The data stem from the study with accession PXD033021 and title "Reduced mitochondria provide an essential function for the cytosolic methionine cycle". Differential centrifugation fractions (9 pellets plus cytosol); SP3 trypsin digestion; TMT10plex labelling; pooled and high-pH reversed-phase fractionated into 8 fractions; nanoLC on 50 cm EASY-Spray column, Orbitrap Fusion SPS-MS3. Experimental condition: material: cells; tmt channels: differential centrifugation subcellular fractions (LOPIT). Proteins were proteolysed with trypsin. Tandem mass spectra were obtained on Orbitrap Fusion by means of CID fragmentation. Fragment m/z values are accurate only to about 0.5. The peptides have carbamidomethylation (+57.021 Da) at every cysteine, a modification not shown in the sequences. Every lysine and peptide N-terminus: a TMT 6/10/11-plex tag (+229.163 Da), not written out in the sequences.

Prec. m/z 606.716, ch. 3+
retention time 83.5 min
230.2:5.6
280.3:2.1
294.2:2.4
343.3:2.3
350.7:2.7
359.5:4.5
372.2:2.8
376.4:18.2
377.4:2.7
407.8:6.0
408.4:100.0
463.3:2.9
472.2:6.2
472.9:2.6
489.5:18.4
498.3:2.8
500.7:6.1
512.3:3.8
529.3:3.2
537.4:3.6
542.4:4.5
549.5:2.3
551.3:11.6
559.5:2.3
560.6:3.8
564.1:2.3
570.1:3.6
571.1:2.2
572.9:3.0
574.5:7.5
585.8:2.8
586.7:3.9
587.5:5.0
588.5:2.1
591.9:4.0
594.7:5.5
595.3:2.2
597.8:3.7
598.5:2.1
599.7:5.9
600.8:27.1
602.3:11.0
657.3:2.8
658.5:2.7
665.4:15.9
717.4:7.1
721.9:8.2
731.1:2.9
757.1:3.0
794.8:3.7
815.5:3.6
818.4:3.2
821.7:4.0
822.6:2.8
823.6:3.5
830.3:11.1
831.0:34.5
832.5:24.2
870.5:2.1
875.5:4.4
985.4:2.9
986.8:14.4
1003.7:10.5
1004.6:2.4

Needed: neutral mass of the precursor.
A neutral mass of 1817.126 Da follows from (m/z − 1.00728) × 3.

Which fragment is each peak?
y1 at 376.4, y2 at 489.5, y3 at 602.3, y4 at 717.4, y5 at 818.4, y6 at 875.5, y7 at 1003.7, b1 at 587.5, b3 at 815.5, b3^2 at 408.4, b8^2 at 665.4, b9^2 at 721.9, y7-17 at 986.8, b6^2 or y8-18^2 at 551.3, precursor-18^3 at 600.8, y1 iso1 at 377.4, b1 iso1 at 588.5, y7 iso1 at 1004.6

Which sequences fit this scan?
1. KLDQGTDILK: 0.99